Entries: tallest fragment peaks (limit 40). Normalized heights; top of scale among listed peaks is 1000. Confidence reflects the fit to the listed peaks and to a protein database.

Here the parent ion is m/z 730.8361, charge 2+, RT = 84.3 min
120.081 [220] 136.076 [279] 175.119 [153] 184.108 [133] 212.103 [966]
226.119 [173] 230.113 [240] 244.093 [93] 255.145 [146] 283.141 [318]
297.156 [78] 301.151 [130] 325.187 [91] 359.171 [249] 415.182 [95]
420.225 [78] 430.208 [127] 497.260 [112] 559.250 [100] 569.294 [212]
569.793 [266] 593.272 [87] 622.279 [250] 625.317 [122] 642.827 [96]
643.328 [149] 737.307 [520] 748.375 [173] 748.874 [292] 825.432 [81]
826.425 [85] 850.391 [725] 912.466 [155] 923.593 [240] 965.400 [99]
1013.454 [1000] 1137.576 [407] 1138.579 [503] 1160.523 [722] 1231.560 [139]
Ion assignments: 175.12 is y1 +R | 622.28 is y5 | 737.31 is y6 +D | 850.39 is y7 +I | 1013.45 is y8 +Y | 1160.52 is y9 +F | 1231.56 is y10 +A | 230.11 is b3 +AGT | 301.15 is b4 +A | 212.10 is b3-18 | 283.14 is b4-18 | 430.21 is b5-18 | 593.27 is b6-18 | 244.09 is internal DQ | 120.08 is F immonium | 136.08 is Y immonium
Call: AGTAFYIDQC(+45.99)AVR (confidence 99%)
Modified residues: methylthio (MMTS) blocking on C10
Explained intensity: 59%
Taxon: Rattus norvegicus

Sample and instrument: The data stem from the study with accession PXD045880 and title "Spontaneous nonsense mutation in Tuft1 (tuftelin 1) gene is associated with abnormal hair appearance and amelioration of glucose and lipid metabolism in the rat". The sample comes from Rattus norvegicus. Sample details: strain: BXH6 recombinant inbred; material: liver; genotype: Tuft1 nonsense mutant. Cleavage enzyme: trypsin. Note that the data were acquired on Orbitrap Exploris 480 with HCD fragmentation.